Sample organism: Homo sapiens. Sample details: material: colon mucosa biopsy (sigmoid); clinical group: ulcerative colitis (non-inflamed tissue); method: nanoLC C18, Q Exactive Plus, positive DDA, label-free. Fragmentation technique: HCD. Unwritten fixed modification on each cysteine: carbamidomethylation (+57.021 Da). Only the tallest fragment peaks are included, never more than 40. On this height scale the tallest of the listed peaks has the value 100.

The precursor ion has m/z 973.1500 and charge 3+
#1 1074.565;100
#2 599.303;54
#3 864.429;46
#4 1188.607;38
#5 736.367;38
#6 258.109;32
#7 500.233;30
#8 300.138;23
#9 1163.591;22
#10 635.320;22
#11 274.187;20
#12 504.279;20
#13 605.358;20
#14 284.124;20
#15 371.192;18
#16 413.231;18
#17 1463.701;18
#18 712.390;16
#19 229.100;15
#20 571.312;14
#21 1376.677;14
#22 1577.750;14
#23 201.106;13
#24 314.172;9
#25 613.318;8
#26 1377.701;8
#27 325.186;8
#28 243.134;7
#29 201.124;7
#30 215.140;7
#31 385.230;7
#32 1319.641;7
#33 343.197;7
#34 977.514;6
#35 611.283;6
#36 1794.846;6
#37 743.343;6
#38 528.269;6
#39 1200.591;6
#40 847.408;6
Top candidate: ADALEVIPMALSENSGMNPIQTMTEVR (90%)
Formula: C122H205N33O43S3; Calculated mass: 2916.4031 Da; Matched intensity: 83%; Neutral mass: 2916.428 Da; Residues whose order the peaks leave open: A1-A3, P8-E13, T24-E25, V26-R27
Marked peaks: 274.187 (y(2)), 504.279 (y(4)), 635.320 (y(5)), 736.367 (y(6)), 864.429 (y(7)), 977.514 (y(8)), 1074.565 (y(9)), 1188.607 (y(10)), 1319.641 (y(11)), 1376.677 (y(12)), 1463.701 (y(13)), 1577.750 (y(14)), 258.109 (b(3)), 371.192 (b(4)), 500.233 (b(5)), 599.303 (b(6)), 712.390 (b(7)), 847.408 (y(7)-17), 1200.591 (y(22)-18^2+), 343.197 (a(4)), 571.312 (a(6)), 201.106 (int. PM-28), 201.124 (int. LS), 215.140 (int. LE-28), 229.100 (int. PM), 243.134 (int. LE), 300.138 (int. PMA), 314.172 (int. ALE), 325.186 (int. NPI)